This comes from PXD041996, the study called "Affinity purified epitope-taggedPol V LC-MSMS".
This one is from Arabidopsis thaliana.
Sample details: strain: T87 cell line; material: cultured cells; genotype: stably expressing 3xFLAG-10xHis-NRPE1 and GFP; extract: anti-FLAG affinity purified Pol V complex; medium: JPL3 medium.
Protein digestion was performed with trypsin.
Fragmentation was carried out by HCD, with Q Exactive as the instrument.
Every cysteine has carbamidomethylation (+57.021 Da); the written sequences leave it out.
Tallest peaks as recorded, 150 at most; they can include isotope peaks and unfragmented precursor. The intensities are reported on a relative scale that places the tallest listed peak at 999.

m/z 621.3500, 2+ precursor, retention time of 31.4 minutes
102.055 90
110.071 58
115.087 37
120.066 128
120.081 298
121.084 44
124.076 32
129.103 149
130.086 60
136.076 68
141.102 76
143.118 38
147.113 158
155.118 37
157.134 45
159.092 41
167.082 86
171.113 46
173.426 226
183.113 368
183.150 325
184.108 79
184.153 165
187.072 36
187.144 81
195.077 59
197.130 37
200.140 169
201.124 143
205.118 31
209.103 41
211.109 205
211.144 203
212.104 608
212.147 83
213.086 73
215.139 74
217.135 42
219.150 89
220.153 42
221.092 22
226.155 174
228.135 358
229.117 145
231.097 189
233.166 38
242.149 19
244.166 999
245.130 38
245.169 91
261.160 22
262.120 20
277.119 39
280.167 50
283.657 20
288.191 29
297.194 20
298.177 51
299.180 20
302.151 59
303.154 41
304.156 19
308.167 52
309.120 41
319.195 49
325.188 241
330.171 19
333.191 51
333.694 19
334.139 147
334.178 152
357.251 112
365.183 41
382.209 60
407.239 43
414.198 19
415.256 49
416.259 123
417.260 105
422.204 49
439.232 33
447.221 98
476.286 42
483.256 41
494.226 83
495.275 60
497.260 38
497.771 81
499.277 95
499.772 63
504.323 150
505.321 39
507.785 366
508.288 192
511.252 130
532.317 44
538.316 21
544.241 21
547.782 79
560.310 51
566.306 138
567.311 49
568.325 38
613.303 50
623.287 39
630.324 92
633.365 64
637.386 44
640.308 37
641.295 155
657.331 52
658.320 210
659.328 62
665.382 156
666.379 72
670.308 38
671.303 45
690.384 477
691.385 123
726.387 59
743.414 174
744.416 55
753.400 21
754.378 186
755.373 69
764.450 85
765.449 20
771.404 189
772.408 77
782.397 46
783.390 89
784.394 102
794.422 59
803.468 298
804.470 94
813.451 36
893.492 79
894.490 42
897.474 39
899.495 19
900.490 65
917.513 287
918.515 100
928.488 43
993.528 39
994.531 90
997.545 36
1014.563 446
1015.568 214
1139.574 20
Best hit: INPNLGEFLPK
Est. probability: 0.99
Other possibilities: -
Modified residues: none | Molecular formula: C58H92N14O16 | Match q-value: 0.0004 | Neutral mass: 1240.685 Da | Residues whose order the peaks leave open: I1-N2
Explained peaks: y2 at 244.17 | y6 at 690.38 | y9 at 1014.56 | y9++ at 507.79 | b2 at 228.14 | immonium F at 120.08 | y7 at 803.47 | y8 at 917.51 | b3 at 325.19 | y9 M+1 at 1015.57 | int. PNLGEF at 658.32 | b2-NH3 at 211.11 | y9++ M+1 at 508.29 | y2-H2O at 226.16 | a2 at 200.14 | y1 at 147.11 | y4 at 504.32 | y1-H2O at 129.10 | int. GEF at 334.14 | int. PNLGE at 511.25 | y6 M+1 at 691.39 | y3 at 357.25 | y8 M+1 at 918.52 | int. LGEF at 447.22 | y9-NH3++ at 499.28 | y7 M+1 at 804.47 | y2 M+1 at 245.17 | immonium E at 102.06 | y8-NH3 at 900.49 | y5 at 633.37 | int. PNLGEF M+1 at 659.33 | int. PNLG at 382.21 | y1-NH3 at 130.09 | b4-NH3 at 422.20 | immonium F M+1 at 121.08 | y9-NH3 at 997.55 | b4 at 439.23 | a3 at 297.19 | int. NLGE at 414.20 | y8-H2O at 899.50